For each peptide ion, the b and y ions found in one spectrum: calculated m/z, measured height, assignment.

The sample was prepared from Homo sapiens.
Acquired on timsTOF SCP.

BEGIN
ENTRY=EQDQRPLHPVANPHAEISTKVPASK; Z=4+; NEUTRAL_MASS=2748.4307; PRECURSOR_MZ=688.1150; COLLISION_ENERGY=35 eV
  (373.135; 68) <b3>
  (402.235; 42) <y4>
  (501.303; 32) <y5>
  (502.749; 44) <b8++>
  (530.306; 18) <y10++>
  (551.275; 66) <b9++>
  (565.824; 62) <y11++>
  (629.398; 9) <y6>
  (636.328; 21) <b11++>
  (693.350; 43) <b12++>
  (730.446; 23) <y7>
  (775.420; 100) <y15++>
  (817.478; 17) <y8>
  (867.432; 30) <b7>
  (873.481; 88) <y17++>
  (930.562; 5) <y9>
  (966.987; 48) <b17++>
  (1004.491; 4) <b8>
  (1059.604; 32) <y10>
  (1061.027; 40) <b19++>
  (1130.642; 35) <y11>
END

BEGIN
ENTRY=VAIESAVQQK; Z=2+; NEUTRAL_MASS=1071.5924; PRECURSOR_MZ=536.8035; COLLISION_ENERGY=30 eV
  (275.171; 41) <y2>
  (284.197; 55) <b3>
  (403.230; 47) <y3>
  (413.239; 31) <b4>
  (500.271; 27) <b5>
  (502.298; 58) <y4>
  (571.309; 22) <b6>
  (573.336; 54) <y5>
  (660.367; 79) <y6>
  (670.377; 43) <b7>
  (789.410; 100) <y7>
  (798.436; 48) <b8>
  (902.494; 68) <y8>
  (926.494; 9) <b9>
  (973.531; 40) <y9>
END

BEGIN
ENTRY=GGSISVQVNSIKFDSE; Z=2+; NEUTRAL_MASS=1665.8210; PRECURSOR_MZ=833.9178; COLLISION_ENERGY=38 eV
  (235.092; 29) <y2>
  (315.166; 39) <b4>
  (350.119; 41) <y3>
  (402.198; 19) <b5>
  (497.188; 44) <y4>
  (501.267; 31) <b6>
  (625.283; 97) <y5>
  (629.325; 31) <b7>
  (728.394; 41) <b8>
  (738.367; 25) <y6>
  (825.399; 100) <y7>
  (842.437; 22) <b9>
  (939.442; 50) <y8>
  (1038.510; 20) <y9>
  (1042.553; 39) <b11>
  (1166.569; 35) <y10>
  (1170.648; 46) <b12>
  (1352.669; 22) <y12>
END

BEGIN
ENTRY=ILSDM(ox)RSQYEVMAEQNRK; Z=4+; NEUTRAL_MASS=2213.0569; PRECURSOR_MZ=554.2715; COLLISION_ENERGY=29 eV
  (417.257; 35) <y3>
  (438.721; 64) <y7++>
  (488.256; 31) <y8++>
  (545.315; 76) <y4>
  (552.777; 100) <y9++>
  (634.309; 86) <y10++>
  (674.358; 49) <y5>
  (745.395; 47) <y6>
  (876.436; 27) <y7>
  (893.422; 7) <y14++>
  (956.432; 58) <b16++>
  (975.504; 67) <y8>
  (994.452; 52) <y16++>
END